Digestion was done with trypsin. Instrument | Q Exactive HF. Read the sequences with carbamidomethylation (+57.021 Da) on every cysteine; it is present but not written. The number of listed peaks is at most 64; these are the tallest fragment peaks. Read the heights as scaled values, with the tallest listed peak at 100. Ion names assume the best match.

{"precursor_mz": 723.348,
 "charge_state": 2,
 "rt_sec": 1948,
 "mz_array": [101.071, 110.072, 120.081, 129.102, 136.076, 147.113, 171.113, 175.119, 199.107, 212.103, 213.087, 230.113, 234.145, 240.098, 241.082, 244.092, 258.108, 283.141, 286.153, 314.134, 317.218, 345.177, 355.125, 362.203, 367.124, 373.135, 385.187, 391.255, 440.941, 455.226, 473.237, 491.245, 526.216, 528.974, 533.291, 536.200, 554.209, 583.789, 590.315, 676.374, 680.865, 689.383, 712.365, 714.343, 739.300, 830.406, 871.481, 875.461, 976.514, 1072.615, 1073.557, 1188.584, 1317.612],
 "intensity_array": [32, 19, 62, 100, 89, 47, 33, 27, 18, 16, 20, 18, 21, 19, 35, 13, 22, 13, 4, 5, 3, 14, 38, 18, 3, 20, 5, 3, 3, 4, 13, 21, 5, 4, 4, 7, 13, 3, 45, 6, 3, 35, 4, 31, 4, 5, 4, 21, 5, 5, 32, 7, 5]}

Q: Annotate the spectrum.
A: 101.071 [a1] | 129.102 [y1-H2O] | 147.113 [y1] | 171.113 [int. PT-CO] | 199.107 [int. PT] | 213.087 [int. DP] | 230.113 [a2] | 234.145 [y2] | 240.098 [b2-H2O] | 241.082 [b2-NH3] | 258.108 [b2] | 286.153 [int. WV] | 314.134 [int. DPT] | 345.177 [y3-NH3] | 355.125 [b3-H2O] | 362.203 [y3] | 373.135 [b3] | 385.187 [int. PTW] | 473.237 [y4-H2O] | 491.245 [y4] | 554.209 [b5-NH3] | 590.315 [y5] | 689.383 [y6] | 712.365 [int. PTWVVE] | 714.343 [precursor-H2O++] | 739.300 [b6-H2O] | 875.461 [y7] | 976.514 [y8] | 1073.557 [y9] | 1188.584 [y10]

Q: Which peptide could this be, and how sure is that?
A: QEDPTWVVEQSK
Probability correct: 99%

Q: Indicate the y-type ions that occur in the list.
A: y1, y2, y3, y4, y5, y6, y7, y8, y9 and y10.

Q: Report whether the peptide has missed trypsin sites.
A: No.

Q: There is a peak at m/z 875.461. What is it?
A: That's y7 at m/z 875.461, in other words the last 7 residues (WVVEQSK), charge 1+.

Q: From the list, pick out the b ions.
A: b2 and b3.